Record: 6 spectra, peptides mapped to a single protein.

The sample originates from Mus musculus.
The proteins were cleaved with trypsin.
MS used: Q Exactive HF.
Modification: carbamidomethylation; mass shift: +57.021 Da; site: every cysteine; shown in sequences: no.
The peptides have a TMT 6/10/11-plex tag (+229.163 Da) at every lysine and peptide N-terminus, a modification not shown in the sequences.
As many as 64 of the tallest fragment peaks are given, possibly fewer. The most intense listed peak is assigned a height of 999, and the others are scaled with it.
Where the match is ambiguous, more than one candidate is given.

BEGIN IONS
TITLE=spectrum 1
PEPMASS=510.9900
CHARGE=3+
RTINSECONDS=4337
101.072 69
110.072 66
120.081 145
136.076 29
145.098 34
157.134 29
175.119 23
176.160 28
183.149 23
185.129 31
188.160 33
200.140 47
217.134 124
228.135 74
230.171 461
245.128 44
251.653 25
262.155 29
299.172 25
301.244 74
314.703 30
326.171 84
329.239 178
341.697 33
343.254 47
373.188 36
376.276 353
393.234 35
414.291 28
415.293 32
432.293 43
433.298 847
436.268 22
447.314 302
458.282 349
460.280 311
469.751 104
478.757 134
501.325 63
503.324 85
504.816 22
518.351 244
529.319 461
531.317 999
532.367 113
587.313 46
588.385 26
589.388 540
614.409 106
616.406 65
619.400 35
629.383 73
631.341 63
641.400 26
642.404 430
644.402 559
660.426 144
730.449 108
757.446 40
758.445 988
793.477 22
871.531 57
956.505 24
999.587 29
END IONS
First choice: VMAINLAGVGK
Confidence: 0.99
Also possible: n/a
Peak identities:
b3	531.317
b5	758.445
y2	433.298
b4	644.402
y4	589.388
intact tag	230.171
y1	376.276
b2	460.280
b1	329.239
y5	660.426
y3	532.367
a5	730.449
a3	503.324
a1	301.244
internal-IN	228.135
a4	616.406
b6	871.531
internal-IN-CO	200.140
internal-AI	185.129
b8	999.587
internal-AI-CO	157.134
internal-AIN	299.172

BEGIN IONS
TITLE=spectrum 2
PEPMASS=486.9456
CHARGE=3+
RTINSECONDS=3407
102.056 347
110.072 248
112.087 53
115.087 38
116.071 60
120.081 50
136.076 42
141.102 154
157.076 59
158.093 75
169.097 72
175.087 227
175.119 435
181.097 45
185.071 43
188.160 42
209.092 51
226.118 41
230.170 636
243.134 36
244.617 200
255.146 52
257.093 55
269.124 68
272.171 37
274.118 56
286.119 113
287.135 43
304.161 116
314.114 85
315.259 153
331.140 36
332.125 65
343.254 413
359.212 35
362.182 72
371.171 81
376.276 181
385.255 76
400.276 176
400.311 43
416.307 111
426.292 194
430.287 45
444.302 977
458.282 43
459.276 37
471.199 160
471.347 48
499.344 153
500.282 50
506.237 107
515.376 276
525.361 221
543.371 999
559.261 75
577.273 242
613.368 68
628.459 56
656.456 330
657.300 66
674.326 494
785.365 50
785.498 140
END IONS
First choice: LTVIEPAW(+15.99)ER
Confidence: 0.90
Also possible: n/a
Peak identities:
b3	543.371
b2	444.302
intact tag	230.170
y5	674.326
y1	175.119
b1	343.254
imm(E)	102.056
b4	656.456
a3	515.376
y4	577.273
b3-H2O	525.361
y3-H2O^2	244.617
b2-H2O	426.292
internal-PA-CO	141.102
a1	315.259
b5	785.498
y2	304.161
a2	416.307
y3	506.237
internal-W(+15.99)E-H2O	314.114
internal-PAW(+15.99)	371.171
y4-H2O	559.261
y1-NH3	158.093
internal-PA	169.097
y5-NH3	657.300
internal-W(+15.99)E	332.125
a4	628.459
internal-AW(+15.99)	274.118
imm(R-NH3)	112.087
y6-H2O	785.365
y2-NH3	287.135
internal-IE	243.134

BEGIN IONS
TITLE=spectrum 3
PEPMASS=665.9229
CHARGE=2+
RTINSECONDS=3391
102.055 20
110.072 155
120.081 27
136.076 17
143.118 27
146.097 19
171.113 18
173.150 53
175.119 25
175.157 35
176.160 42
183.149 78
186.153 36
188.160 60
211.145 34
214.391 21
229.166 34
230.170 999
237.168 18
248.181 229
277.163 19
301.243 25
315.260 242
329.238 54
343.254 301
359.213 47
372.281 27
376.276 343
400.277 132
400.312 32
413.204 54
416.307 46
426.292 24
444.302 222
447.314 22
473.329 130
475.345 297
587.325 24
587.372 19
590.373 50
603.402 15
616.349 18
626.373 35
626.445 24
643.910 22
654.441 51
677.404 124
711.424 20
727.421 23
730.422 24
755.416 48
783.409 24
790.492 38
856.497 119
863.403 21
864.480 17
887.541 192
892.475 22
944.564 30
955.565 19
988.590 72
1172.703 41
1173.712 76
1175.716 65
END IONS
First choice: ITPLSDVK
Confidence: 0.99
Also possible: n/a
Peak identities:
intact tag	230.170
y1	376.276
b1	343.254
y2	475.345
a1	315.260
b2	444.302
y6	887.541
y4	677.404
b6	856.497
internal-PL-CO	183.149
y7	988.590
internal-PLSD	413.204
b4	654.441
y3	590.373
a2	416.307
y5	790.492
internal-PL	211.145
b2-H2O	426.292
a4	626.445
b7	955.565

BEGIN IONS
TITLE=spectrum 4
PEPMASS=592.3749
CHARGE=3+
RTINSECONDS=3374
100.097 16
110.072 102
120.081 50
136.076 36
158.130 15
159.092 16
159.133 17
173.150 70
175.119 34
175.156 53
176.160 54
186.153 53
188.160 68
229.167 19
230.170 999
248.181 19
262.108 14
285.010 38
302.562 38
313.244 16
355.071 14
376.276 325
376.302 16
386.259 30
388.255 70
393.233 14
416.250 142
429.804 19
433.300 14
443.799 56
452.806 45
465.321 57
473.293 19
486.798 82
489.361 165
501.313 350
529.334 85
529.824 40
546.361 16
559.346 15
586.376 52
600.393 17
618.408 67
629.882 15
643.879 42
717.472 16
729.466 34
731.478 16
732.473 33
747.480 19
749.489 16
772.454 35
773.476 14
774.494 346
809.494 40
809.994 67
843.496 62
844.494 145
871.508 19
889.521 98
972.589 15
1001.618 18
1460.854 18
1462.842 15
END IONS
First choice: WLKN(+0.98)GVEIK
Confidence: 0.99
Also possible: n/a
Peak identities:
intact tag	230.170
b4^2	501.313
y5	774.494
y1	376.276
y2	489.361
b1	416.250
y6	889.521
b2	529.334
a1	388.255
y3	618.408
b3^2	443.799
precursor-H2O^3	586.376
b7^2	643.879
b5^2	529.824
y6-H2O	871.508
internal-KN(+0.98)	473.293
b4	1001.618
y3-H2O	600.393
y4	717.472
imm(W)	159.092

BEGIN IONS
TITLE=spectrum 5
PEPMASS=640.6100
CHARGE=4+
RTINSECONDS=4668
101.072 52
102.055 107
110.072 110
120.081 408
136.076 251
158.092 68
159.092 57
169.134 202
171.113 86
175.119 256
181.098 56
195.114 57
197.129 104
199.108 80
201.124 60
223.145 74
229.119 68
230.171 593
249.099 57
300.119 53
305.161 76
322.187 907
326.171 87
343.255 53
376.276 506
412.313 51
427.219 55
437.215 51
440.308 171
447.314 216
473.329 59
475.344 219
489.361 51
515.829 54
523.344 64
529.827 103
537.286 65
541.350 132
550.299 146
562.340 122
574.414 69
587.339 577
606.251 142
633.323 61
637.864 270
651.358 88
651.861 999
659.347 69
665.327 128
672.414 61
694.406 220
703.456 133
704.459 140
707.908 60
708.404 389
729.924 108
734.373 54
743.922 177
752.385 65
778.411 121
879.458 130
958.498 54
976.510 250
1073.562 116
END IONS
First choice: PITCKDELAPPTLDLDFR
Confidence: 0.90
Also possible: n/a
Peak identities:
b7^2	651.861
y2	322.187
intact tag	230.171
b6^2	587.339
imm(F)	120.081
b8^2	708.404
y1	175.119
y8	976.510
b9^2	743.922
b2	440.308
y4	550.299
y7	879.458
y5	665.327
y6	778.411
y9	1073.562
imm(E)	102.055
b5^2	529.827
internal-PT-CO	171.113
internal-PT	199.108
y2-NH3	305.161
internal-LD	229.119
y1-NH3	158.092
y9^2	537.286
b3-H2O	523.344
internal-CKD	633.323
internal-LD-CO	201.124
internal-PP	195.114
internal-PT-H2O	181.098
internal-PTLD	427.219
internal-TCKD	734.373
y8-H2O	958.498
y3	437.215
a2	412.313

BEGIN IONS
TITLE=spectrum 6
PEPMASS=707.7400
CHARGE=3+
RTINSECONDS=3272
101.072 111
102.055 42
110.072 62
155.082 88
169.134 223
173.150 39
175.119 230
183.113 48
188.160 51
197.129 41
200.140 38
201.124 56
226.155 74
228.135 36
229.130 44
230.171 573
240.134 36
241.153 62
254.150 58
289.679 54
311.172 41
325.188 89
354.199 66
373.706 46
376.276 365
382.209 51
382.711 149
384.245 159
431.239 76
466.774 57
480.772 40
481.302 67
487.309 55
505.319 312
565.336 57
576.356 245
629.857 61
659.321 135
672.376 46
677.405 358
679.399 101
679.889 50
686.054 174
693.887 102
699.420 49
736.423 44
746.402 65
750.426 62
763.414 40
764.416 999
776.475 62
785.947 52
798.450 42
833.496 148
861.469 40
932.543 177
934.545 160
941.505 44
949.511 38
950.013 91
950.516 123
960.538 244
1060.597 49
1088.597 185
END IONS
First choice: PGPPEGPVQVTGVTAEK
Confidence: 0.99
Also possible: n/a
Peak identities:
b6	764.416
intact tag	230.171
y1	376.276
y4	677.405
y2	505.319
y3	576.356
b8	960.538
internal-PV-CO	169.134
b9	1088.597
a8	932.543
y7	934.545
b2	384.245
y6	833.496
imm(Q)	101.072
y11^2	679.399
internal-PVQ	325.188
internal-GP	155.082
b3	481.302
b6-H2O	746.402
y5	776.475
internal-GPV	254.150
internal-VT	201.124
y2-H2O	487.309
internal-GPVQ	382.209
a9	1060.597
internal-VT-H2O	183.113
a6	736.423
imm(E)	102.055
internal-PV	197.129
b7	861.469
internal-VQ-CO	200.140
internal-VQ	228.135

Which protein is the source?
Titin (Ttn, A2ASS6).